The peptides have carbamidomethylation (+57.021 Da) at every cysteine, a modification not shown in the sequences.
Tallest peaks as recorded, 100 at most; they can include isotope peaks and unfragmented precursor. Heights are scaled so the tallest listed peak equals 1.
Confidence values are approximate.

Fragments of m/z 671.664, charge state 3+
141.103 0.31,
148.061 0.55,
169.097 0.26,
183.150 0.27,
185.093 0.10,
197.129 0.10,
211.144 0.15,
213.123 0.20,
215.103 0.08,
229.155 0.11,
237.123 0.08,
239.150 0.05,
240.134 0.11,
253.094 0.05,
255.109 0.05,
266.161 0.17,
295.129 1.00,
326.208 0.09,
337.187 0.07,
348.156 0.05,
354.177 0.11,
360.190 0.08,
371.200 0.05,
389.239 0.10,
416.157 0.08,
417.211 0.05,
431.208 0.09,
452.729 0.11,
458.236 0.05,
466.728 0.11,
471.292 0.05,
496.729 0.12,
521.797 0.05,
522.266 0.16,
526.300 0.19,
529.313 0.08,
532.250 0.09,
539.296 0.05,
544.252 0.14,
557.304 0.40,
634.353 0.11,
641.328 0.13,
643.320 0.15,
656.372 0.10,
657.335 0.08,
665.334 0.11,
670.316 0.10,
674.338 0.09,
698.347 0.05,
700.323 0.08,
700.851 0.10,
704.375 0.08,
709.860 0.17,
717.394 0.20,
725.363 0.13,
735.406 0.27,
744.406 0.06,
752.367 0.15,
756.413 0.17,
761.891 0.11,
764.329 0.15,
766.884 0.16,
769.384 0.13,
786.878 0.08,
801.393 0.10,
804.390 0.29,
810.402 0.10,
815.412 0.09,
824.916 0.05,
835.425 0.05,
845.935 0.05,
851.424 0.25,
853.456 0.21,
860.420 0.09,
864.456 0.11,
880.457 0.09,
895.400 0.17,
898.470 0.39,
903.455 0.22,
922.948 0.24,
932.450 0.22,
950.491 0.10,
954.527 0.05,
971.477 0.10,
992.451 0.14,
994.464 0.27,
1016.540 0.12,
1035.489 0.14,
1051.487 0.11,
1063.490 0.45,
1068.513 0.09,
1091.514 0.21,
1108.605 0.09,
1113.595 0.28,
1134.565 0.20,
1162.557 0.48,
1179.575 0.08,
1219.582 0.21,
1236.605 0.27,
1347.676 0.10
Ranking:
* APSEERVYMVGKANSVFE (0.99)
PTMs: none; Share of listed intensity explained: 39%; Backbone bonds with an ion: 13 of 17; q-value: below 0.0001; Source protein: Renin receptor (Atp6ap2, Q9CYN9); Position in protein: 129-146; Observed mass: 2011.970 Da
Ion assignments:
- a2, 141.10
- y1, 148.06
- b2, 169.10
- y2, 295.13
- y8-H2O++, 417.21
- b8++, 466.73
- b9++, 532.25
- b12-H2O++, 665.33
- b12++, 674.34
- int. PSEERV, 698.35
- b13-H2O++, 700.85
- b13++, 709.86
- b14++, 766.88
- b7, 769.38
- b15-H2O++, 801.39
- b15++, 810.40
- y8, 851.42
- y16++, 922.95
- b8, 932.45
- y9, 950.49
- y17++, 971.48
- a9, 1035.49
- b9, 1063.49
- a10, 1134.57
- b10, 1162.56
- b11, 1219.58
- b12, 1347.68

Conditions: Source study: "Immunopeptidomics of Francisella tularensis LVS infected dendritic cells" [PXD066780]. No protease was used to prepare these peptides. What were the spectra measured on? Q Exactive.